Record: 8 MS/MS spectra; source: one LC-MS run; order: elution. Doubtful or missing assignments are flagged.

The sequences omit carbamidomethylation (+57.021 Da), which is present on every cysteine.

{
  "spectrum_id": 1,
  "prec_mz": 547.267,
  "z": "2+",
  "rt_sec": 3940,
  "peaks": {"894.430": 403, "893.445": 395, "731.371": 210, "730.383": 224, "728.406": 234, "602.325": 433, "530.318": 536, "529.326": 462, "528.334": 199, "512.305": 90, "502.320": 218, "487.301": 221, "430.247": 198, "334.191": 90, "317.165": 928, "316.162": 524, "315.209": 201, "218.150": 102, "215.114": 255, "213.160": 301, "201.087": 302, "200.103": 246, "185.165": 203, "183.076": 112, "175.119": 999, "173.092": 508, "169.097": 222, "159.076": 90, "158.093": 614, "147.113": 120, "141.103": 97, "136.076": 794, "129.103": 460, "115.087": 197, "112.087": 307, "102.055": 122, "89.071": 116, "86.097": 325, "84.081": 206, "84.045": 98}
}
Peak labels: y1 +R = 175.119; y4 +QLA = 487.301; y5 +D = 602.325; y6 +Q = 730.383; y7 +Y = 893.445; b2 +AE = 201.087; y1-NH3 = 158.093; b2-H2O = 183.076; a2 = 173.092; immonium E-H2O = 84.045; immonium L/I = 86.097; immonium E = 102.055; immonium R-NH3 = 112.087; immonium Y = 136.076
Top hit: AEYQDQLAR
Chance of being right: 0.70
Other possibilities: AQYEDIAQR (confidence 0.25)
The fragments do not clearly separate these candidates.

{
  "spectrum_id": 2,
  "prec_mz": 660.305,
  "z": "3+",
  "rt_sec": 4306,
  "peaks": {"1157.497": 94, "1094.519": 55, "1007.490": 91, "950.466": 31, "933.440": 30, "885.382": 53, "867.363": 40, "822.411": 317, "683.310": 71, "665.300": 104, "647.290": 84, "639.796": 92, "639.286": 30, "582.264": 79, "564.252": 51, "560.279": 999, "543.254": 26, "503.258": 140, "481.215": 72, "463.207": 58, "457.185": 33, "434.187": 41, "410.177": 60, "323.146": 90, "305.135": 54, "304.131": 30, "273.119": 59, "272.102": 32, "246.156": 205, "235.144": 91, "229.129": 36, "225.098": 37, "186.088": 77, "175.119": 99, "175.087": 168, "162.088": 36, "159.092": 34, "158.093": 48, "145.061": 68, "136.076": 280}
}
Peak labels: -
Top hit: no peptide assigned

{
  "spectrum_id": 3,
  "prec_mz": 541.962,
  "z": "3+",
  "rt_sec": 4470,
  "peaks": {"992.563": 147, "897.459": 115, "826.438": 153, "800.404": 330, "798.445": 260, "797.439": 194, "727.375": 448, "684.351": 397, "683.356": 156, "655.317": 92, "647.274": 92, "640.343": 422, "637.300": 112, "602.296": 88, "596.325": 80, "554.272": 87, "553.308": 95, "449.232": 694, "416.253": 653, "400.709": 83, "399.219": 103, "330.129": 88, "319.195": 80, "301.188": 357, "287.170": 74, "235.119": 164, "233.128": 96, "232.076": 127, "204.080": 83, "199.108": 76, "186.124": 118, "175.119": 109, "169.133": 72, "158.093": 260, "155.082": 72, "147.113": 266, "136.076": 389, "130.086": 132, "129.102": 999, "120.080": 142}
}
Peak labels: -
Top hit: none found
Several fragments fit a peptide of similar m/z: RPISADSVIMHPTAK/3 at m/z 541.63, with y1 = 147.113; y3 = 319.195; y4 = 416.253; y5 = 553.308; b6 = 640.343; y6 = 684.351; b7 = 727.375; y7 = 797.439; b8 = 826.438

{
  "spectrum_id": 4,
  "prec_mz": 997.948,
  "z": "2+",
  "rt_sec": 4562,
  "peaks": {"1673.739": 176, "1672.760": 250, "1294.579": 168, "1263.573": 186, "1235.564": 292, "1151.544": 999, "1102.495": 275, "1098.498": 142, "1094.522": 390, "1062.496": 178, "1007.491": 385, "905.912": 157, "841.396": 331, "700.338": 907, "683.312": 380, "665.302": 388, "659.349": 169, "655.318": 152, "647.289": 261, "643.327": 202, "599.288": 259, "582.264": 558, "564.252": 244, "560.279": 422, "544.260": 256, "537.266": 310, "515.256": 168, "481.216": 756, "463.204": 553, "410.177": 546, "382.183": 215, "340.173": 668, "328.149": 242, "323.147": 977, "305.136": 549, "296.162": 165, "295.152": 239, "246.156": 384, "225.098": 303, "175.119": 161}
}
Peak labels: -
Top hit: unassigned

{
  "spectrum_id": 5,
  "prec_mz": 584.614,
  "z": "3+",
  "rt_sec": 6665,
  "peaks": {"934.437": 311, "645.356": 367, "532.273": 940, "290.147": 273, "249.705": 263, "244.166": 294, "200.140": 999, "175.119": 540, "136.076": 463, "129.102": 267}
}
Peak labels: y1 +R = 175.119; y2 +D = 290.147; y4 +LE = 532.273; y5 +L = 645.356; y7 +CE = 934.437
Top hit: EKGGEVAFCELLEDR
Chance of being right: 0.90
Other possibilities: n/a

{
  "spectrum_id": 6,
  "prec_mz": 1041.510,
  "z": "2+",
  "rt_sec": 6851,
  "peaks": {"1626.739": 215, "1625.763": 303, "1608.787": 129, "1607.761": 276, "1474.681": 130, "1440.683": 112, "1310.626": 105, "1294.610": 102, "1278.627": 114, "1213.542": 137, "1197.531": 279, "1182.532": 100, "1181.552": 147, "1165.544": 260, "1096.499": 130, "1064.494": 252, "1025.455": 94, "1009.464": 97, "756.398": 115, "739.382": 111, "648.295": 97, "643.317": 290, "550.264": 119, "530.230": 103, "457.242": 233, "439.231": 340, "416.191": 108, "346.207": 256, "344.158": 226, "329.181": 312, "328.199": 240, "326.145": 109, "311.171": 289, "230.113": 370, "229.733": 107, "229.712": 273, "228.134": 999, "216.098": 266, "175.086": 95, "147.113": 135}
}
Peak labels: -
Top hit: no confident match

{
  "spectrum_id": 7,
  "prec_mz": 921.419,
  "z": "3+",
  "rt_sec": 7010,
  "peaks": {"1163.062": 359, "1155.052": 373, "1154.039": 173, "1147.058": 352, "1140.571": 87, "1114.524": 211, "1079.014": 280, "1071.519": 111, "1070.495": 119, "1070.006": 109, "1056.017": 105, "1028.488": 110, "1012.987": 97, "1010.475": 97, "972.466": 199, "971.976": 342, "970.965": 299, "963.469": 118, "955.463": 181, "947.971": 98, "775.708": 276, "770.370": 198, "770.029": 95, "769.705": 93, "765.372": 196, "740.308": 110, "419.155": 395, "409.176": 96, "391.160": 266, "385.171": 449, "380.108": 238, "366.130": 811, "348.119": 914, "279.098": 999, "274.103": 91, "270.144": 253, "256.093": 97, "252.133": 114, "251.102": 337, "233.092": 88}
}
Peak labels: -
Top hit: unidentified

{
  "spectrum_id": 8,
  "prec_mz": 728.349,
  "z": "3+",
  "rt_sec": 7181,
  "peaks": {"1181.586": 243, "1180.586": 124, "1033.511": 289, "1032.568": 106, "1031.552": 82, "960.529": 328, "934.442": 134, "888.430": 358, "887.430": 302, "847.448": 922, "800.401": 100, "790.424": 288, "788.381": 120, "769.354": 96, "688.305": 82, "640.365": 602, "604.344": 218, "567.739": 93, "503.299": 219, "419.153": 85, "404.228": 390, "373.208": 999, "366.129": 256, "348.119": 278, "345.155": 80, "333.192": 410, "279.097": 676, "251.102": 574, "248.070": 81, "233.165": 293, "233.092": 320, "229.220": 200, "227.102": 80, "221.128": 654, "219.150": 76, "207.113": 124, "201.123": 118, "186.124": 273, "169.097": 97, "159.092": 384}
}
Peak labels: -
Top hit: no reliable match
Several fragments fit a peptide of similar m/z: TFTSNHVFVFISCPGLPEK/3 at m/z 727.37, with y3 = 373.208; y6 = 640.365; b6 = 688.305; y7 = 800.401; y8 = 887.430; b8 = 934.442; b9 = 1033.511; b10 = 1180.586

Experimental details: The sample was prepared from Caenorhabditis elegans. Sample conditions: material: whole animals, neuronal proteins labelled by TurboID; genotype: pkc-1(nj3) loss of function; pan-neuronal TurboID; time: young adult; extract: streptavidin-enriched proteins, total peptides. For digestion, trypsin was used. For these measurements the instrument was Q Exactive HF and fragmentation was done by HCD.